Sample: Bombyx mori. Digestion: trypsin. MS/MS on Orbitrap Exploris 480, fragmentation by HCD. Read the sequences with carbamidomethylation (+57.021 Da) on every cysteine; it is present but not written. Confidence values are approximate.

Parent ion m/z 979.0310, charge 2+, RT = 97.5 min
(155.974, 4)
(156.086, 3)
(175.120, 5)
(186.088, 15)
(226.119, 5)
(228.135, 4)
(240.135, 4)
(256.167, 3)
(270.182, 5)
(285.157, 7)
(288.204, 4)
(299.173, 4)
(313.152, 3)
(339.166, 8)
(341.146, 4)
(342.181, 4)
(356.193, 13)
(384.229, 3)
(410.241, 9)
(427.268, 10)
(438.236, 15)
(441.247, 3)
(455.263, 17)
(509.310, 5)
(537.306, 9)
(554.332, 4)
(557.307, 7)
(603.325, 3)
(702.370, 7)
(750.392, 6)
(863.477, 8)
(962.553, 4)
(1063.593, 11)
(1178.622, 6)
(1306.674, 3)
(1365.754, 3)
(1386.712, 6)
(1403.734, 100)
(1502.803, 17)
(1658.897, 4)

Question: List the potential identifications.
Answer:
#1 ANIGVVPQDTVLFNNTVR: firm, 98%

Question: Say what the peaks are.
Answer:
y1 175.120
b2 186.088
int PQ 226.119
int NI 228.135
int GVV 256.167
int IGV 270.182
int NIG 285.157
b3 299.173
b4-17 339.166
int PQD 341.146
b4 356.193
int NIGV 384.229
a5 427.268
b5-17 438.236
b5 455.263
b6-17 537.306
b6 554.332
y5 603.325
y12^2 702.370
y6 750.392
y7 863.477
y8 962.553
y9 1063.593
y10 1178.622
y11 1306.674
y12-17 1386.712
y12 1403.734
y13 1502.803
y15 1658.897